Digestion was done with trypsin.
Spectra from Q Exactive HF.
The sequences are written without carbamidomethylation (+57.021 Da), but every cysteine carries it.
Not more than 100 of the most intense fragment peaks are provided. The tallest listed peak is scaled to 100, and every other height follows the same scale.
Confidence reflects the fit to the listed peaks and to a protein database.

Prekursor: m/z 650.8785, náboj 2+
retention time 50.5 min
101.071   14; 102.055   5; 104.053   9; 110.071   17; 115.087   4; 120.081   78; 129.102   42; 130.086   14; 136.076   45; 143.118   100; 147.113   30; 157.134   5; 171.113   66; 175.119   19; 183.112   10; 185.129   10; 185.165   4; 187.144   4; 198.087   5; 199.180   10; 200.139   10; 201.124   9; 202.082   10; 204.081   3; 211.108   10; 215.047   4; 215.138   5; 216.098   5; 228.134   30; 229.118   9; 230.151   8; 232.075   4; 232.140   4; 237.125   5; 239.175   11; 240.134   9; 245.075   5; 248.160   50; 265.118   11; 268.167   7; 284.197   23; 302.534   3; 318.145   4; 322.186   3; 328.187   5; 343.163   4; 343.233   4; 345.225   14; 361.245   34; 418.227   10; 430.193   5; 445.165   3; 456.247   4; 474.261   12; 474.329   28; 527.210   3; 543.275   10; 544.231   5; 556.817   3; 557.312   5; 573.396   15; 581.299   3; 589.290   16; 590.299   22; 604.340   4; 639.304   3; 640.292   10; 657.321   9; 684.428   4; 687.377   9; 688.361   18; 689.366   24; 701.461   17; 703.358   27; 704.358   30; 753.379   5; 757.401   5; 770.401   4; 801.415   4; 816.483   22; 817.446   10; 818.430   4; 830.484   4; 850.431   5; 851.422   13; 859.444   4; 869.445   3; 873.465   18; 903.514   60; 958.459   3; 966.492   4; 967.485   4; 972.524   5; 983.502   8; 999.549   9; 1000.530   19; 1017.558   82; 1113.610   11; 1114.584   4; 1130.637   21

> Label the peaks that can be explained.
- 101.071: imm(Q)
- 129.102: y1-H2O
- 130.086: y1-NH3
- 143.118: a2
- 147.113: y1
- 171.113: b2
- 187.144: internal IT-CO
- 200.139: internal LN-CO
- 202.082: internal NS
- 215.138: internal IT
- 228.134: internal LN
- 230.151: y2-H2O
- 248.160: y2
- 284.197: b3
- 343.163: internal DQV
- 343.233: y3-H2O
- 361.245: y3
- 430.193: internal LNSD
- 445.165: internal NSDQ
- 456.247: internal DQVL
- 474.329: y4
- 556.817: y10-H2O^2+
- 557.312: y10-NH3^2+
- 573.396: y5
- 684.428: y6-NH3
- 701.461: y6
- 816.483: y7
- 903.514: y8
- 999.549: y9-H2O
- 1000.530: y9-NH3
- 1017.558: y9
- 1113.610: y10-NH3
- 1130.637: y10

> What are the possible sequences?
GLLNSDQVLITK [0.99]

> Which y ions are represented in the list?
y1, y2, y3, y4, y5, y6, y7, y8, y9 and y10.

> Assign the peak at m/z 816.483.
m/z: 816.483 | Ion: y7 | Description: the last 7 residues (DQVLITK), charge 1+

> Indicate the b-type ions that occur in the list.
b2 and b3.